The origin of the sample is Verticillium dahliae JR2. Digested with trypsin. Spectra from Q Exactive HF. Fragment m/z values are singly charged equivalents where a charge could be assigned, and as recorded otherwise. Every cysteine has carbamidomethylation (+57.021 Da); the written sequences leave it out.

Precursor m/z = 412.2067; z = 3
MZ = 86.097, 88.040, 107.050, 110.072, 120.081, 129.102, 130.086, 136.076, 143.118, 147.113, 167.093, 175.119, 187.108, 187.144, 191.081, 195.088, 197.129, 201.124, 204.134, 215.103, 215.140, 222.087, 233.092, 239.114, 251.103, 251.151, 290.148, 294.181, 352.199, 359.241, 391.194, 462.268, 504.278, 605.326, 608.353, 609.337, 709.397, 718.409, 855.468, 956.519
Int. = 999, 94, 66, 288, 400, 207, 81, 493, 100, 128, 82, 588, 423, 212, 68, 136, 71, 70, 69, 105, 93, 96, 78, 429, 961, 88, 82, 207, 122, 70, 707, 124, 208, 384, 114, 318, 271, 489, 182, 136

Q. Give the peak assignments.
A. 175.119 = y1; 290.148 = y2; 391.194 = y3; 504.278 = y4; 605.326 = y5; 718.409 = y6; 855.468 = y7; 956.519 = y8; 88.040 = a1; 251.103 = a2; 187.144 = internal LT-28; 197.129 = internal LT-18; 215.140 = internal LT; 239.114 = internal TH; 251.151 = internal HL; 352.199 = internal THL; 86.097 = L/I immonium; 110.072 = H immonium; 136.076 = Y immonium

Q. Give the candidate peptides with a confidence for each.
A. DYTHLTITDR [99%]

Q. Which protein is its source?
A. Cystathionine beta-synthase (BJF96_g4693, A0A2J8CY50), residues 65 to 74.